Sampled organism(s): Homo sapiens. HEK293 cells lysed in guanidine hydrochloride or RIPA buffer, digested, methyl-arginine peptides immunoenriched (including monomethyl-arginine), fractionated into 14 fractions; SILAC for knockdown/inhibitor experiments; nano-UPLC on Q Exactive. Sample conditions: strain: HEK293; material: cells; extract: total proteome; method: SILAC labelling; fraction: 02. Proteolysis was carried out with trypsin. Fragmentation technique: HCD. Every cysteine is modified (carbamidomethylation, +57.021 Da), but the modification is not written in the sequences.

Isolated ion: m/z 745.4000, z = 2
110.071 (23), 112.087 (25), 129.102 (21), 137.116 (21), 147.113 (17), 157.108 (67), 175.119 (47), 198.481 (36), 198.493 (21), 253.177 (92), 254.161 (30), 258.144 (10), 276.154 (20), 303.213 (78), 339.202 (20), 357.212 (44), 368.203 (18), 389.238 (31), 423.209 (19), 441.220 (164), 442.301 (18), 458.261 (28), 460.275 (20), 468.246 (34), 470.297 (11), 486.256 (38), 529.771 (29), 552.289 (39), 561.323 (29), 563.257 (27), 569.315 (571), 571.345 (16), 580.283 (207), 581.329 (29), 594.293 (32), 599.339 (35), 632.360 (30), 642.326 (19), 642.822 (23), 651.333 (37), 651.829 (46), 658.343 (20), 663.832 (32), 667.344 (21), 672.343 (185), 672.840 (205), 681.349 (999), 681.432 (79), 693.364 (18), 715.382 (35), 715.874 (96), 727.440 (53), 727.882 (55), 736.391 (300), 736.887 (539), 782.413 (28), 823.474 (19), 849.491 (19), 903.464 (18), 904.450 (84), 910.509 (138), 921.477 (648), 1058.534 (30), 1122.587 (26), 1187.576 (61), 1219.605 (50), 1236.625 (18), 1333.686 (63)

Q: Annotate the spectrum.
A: {"y1 +K": 147.11, "y2 +R": 303.21, "y4 +HE": 569.32, "y7 +ILD": 910.51, "y9 +PD": 1122.59, "y10 +N": 1236.63, "y11 +P": 1333.69, "y11++": 667.34, "b2 +RP": 254.16, "b3 +N": 368.20, "b5 +PD": 580.28, "b6 +I": 693.36, "b8 +LD": 921.48, "b9 +H": 1058.53, "b9++": 529.77, "b10 +E": 1187.58, "b10++": 594.29, "b11++ +R": 672.34, "y1-H2O": 129.10, "y4-NH3": 552.29, "y10-NH3": 1219.61, "y11-H2O++": 658.34, "b5-NH3": 563.26, "b8-H2O": 903.46, "b8-NH3": 904.45, "b11-NH3++": 663.83, "precursor-H2O++": 736.39, "precursor-NH3++": 736.89, "int HER": 423.21, "Imm-H": 110.07, "Imm-R-NH3": 112.09, "b11++ 13C": 672.84}

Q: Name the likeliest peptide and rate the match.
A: RPNPDILDHERK (near certain)